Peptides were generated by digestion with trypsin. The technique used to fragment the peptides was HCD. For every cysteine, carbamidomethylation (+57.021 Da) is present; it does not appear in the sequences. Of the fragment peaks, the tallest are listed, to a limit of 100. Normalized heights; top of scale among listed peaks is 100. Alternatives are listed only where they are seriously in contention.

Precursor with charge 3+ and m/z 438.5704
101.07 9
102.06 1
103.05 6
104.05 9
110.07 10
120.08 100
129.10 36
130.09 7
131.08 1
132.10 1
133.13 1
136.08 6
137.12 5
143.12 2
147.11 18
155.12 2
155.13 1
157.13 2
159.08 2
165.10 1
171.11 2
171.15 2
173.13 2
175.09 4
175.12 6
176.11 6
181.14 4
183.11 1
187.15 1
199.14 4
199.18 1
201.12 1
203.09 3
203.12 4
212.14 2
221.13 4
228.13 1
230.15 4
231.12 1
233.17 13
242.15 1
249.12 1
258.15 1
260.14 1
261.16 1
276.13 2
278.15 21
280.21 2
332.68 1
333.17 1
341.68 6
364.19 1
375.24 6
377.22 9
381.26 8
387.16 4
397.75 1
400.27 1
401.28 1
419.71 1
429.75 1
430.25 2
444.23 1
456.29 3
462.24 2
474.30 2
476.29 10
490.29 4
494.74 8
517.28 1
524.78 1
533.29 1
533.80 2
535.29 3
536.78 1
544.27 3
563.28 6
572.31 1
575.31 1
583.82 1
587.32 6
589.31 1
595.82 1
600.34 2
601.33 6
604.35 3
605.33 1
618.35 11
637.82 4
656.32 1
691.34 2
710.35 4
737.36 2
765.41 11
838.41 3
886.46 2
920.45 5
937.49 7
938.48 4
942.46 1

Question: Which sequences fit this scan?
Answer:
1. FTKGEFQVVMK, high

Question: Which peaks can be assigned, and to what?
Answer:
- Imm-Q, 101.07
- Imm-E, 102.06
- Imm-M, 104.05
- Imm-F, 120.08
- y(1)-H2O, 129.10
- y(1)-NH3, 130.09
- y(1), 147.11
- VV-CO internal, 171.15
- VV internal, 199.14
- TK-H2O internal, 212.14
- a(2), 221.13
- QV internal, 228.13
- TK internal, 230.15
- b(2)-H2O, 231.12
- b(2), 249.12
- y(2)-H2O, 260.14
- FQ internal, 276.13
- y(2), 278.15
- b(3), 377.22
- b(7)^2, 419.71
- KGEF internal, 462.24
- y(4), 476.29
- y(9)-NH3^2, 524.78
- y(9)^2, 533.29
- a(5), 535.29
- b(5), 563.28
- y(10)-NH3^2, 575.31
- y(10)^2, 583.82
- y(5)-NH3, 587.32
- y(5), 604.35
- b(6), 710.35
- b(7), 838.41
- b(8)-NH3, 920.45

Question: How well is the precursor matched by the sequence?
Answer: Computed m/z 438.5689, giving +3.4 ppm error.

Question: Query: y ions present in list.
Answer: y1, y2, y4, y5, y9 and y10.

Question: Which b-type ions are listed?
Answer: b2, b3, b5, b6 and b7.